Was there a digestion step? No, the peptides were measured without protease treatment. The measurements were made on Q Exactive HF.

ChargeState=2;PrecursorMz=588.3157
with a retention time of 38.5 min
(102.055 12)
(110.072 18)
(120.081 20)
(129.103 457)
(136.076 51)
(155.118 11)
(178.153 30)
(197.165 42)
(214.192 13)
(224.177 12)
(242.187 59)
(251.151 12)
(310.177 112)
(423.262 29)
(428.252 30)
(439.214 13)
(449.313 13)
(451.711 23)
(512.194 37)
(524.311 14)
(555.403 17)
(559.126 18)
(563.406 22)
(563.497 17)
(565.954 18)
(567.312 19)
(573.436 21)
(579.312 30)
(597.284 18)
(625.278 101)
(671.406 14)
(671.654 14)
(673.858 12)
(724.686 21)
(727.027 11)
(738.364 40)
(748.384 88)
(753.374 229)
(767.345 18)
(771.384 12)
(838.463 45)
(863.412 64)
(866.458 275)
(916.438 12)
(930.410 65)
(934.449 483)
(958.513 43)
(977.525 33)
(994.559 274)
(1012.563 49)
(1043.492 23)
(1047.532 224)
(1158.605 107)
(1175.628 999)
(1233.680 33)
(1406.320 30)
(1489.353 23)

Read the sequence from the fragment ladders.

The 2+ precursor at m/z 588.3157 corresponds to a neutral mass of 1174.617 Da.

From the C-terminus, the y series, with water plus one proton (19.018) as its origin:
y2 310.177: +291.159 = possibly K + Y
y3 423.262: +113.085 = L/I
y(n) 748.384: +325.122 = residues left unassigned
y(n) 863.412: +115.028 = D
y(n) 934.449: +71.037 = A
y(n) 1047.532: +113.083 = L/I
Beyond the last y ion, up to the whole peptide (MH+): 128.09 = K

b ladder, starting at 1.007 for a proton, read from the N-terminus:
b2 242.187: +241.180 = possibly K + L/I
b(n) 428.252: +186.065 = possibly W, or A + D, or E + G
b(n) 753.374: +325.122 = residues left unassigned
b(n) 866.458: +113.084 = L/I
b(n) 994.559: +128.101 = K
Difference between MH+ less water and the last b ion: 163.05 = Y

Partial sequence: KLAD{325.122}LKY. Any L could be I.

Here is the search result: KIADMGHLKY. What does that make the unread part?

325.122: MGH, 325.121 by calculation
Its calculated mass is 1174.617 Da, and the precursor gives 1174.617.

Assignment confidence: confident, 99%
Fragment ions:
310.177 y2
423.262 y3
748.384 y6
863.412 y7
934.449 y8
1047.532 y9
242.187 b2
428.252 b4
753.374 b7
866.458 b8
994.559 b9
916.438 y8-H2O
224.177 b2-H2O
977.525 b9-NH3
214.192 a2
838.463 a8
579.312 prec-H2O^2
1175.628 prec
251.151 internal HL
439.214 internal MGHL
110.072 imm(H)
136.076 imm(Y)